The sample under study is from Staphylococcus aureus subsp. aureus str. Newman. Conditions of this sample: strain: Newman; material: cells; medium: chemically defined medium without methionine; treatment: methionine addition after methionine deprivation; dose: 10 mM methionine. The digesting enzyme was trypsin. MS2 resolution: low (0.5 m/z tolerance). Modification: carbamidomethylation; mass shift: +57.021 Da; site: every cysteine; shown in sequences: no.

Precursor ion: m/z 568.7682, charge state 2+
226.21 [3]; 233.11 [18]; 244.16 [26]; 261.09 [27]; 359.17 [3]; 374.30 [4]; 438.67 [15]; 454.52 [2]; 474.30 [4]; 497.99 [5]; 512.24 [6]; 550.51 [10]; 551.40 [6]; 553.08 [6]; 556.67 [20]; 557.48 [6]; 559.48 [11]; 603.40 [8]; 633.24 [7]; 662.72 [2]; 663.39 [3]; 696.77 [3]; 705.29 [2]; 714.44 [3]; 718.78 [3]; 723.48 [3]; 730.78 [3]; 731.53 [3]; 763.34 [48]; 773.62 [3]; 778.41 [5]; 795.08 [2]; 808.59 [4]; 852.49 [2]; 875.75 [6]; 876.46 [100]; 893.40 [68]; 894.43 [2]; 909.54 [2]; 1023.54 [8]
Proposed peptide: IFICEDDPK - 99%
Modified residues: only the fixed ones
Theoretical neutral mass: 1135.5220 Da
Share of listed intensity explained: 78%
Measured neutral mass: 1135.522 Da
Order not shown by the fragments: P8-K9
Explained peaks:
226.21 [3] y2-H2O; 233.11 [18] a2; 244.16 [26] y2; 261.09 [27] b2; 359.17 [3] y3; 374.30 [4] b3; 438.67 [15] y7^2; 454.52 [2] unknown; 474.30 [4] y4; 497.99 [5] unknown; 512.24 [6] y8^2; 550.51 [10] unknown; 551.40 [6] unknown; 553.08 [6] unknown; 556.67 [20] unknown; 557.48 [6] unknown; 559.48 [11] prec-H2O^2; 603.40 [8] y5; 633.24 [7] unknown; 662.72 [2] unknown; 663.39 [3] b5; 696.77 [3] unknown; 705.29 [2] unknown; 714.44 [3] unknown; 718.78 [3] unknown; 723.48 [3] unknown; 730.78 [3] unknown; 731.53 [3] unknown; 763.34 [48] y6; 773.62 [3] unknown; 778.41 [5] b6; 795.08 [2] unknown; 808.59 [4] unknown; 852.49 [2] unknown; 875.75 [6] unknown; 876.46 [100] y7; 893.40 [68] b7; 894.43 [2] b7 isotope; 909.54 [2] unknown; 1023.54 [8] y8